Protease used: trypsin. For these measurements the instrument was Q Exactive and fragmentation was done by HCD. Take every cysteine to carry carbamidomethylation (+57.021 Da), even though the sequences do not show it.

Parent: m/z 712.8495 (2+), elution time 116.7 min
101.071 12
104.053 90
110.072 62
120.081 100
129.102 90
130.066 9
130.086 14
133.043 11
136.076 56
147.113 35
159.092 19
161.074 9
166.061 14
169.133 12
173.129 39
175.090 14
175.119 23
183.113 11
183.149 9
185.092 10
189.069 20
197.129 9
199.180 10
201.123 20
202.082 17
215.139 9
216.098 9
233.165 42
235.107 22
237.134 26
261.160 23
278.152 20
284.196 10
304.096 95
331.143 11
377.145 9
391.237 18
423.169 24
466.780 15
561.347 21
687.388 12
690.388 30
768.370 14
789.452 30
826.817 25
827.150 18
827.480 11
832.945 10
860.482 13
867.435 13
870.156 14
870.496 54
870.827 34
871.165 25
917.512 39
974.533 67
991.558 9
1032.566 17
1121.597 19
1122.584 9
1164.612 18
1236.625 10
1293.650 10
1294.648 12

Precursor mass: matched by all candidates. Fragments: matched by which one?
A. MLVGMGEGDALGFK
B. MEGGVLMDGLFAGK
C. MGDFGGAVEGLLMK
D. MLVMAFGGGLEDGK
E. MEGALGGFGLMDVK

C, MGDFGGAVEGLLMK.

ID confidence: very strong
Ion assignments: 104.05 = immonium M; 120.08 = immonium F; 129.10 = y1-18; 130.09 = y1-17; 147.11 = y1; 161.07 = a2; 189.07 = b2; 278.15 = y2; 284.20 = internal GLL; 304.10 = b3; 377.15 = internal GDFG; 391.24 = y3; 561.35 = y5; 690.39 = y6; 789.45 = y7; 860.48 = y8; 917.51 = y9; 974.53 = y10; 1121.60 = y11; 1236.63 = y12; 1293.65 = y13; 1294.65 = y13 iso1